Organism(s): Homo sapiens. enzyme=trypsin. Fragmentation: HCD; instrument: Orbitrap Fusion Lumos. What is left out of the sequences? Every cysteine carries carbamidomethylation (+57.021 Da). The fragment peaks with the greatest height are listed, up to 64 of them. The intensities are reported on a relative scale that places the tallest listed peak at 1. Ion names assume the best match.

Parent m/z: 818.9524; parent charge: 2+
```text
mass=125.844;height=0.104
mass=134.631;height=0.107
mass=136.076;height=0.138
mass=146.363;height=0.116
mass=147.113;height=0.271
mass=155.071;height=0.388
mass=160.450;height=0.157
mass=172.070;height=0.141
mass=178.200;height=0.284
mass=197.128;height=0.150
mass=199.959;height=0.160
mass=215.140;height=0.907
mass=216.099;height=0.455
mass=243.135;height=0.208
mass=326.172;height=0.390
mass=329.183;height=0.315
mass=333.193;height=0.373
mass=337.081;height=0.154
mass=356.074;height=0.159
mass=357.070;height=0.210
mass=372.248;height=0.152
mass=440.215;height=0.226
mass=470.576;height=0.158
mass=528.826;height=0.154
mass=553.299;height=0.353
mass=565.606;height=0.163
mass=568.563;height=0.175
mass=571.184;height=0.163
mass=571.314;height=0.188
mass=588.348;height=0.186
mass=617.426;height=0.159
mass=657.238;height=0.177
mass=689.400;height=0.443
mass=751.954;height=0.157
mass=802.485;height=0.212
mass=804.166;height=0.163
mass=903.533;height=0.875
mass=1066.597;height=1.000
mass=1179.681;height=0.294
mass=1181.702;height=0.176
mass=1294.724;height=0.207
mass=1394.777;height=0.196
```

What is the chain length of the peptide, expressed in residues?
The peptide has 14 residues.

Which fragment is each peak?
147.11: y1 | 333.19: y2 | 588.35: y5 | 689.40: y6 | 802.49: y7 | 903.53: y8 | 1066.60: y9 | 1179.68: y10 | 1394.78: y12 | 243.14: b2 | 571.31: b5 | 326.17: b3-18 | 440.22: b4-18 | 553.30: b5-18 | 215.14: a2 | 216.10: internal TN | 329.18: internal ITN | 136.08: Imm-Y

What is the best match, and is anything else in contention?
EITNLYTITALAWK
Confidence: confident, 99%

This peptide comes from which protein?
Intraflagellar transport protein 172 homolog (IFT172, Q9UG01), residues 282 to 295.

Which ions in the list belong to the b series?
b2 and b5.